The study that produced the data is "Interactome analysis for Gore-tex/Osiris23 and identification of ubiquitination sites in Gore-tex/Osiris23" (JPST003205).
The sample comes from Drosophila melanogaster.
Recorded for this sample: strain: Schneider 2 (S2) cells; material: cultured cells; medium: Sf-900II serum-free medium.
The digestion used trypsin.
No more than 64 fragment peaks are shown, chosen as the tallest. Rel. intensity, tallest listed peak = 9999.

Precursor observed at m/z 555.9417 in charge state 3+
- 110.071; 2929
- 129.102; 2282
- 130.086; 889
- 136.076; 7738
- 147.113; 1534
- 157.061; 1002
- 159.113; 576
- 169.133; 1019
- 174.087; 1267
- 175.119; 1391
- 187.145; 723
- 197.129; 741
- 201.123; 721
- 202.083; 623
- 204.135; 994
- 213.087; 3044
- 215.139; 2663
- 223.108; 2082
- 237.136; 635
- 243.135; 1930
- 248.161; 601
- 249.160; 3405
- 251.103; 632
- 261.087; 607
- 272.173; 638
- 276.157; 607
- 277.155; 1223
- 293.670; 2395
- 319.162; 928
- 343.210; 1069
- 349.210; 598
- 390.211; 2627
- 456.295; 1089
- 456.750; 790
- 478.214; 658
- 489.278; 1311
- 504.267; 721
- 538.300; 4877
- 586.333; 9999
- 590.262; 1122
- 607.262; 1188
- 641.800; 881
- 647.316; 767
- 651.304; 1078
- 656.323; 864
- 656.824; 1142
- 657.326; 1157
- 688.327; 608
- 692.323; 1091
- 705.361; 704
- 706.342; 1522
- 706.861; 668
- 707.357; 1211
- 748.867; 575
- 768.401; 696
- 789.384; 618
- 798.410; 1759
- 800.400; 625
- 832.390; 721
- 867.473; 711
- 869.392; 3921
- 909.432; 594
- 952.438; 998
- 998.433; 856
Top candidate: NNIQHQVDGGM[Oxidation]IAPR [90%]
PTMs: oxidation on M11 | Elemental formula: C68H112N24O23S | Intensity explained: 9% | Bonds covered: 4 of 14 | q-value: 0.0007 | Source protein: Zinc finger protein indra (indra, Q8IRH5) | Location: 563-577 | Taxon: Drosophila melanogaster | Observed mass: 1664.803 Da
Peaks accounted for:
175.119 → y(1)
272.173 → y(2)
343.210 → y(3)
456.295 → y(4)
768.401 → y(8)-CH4SO
867.473 → y(9)-CH4SO
110.071 → Imm-H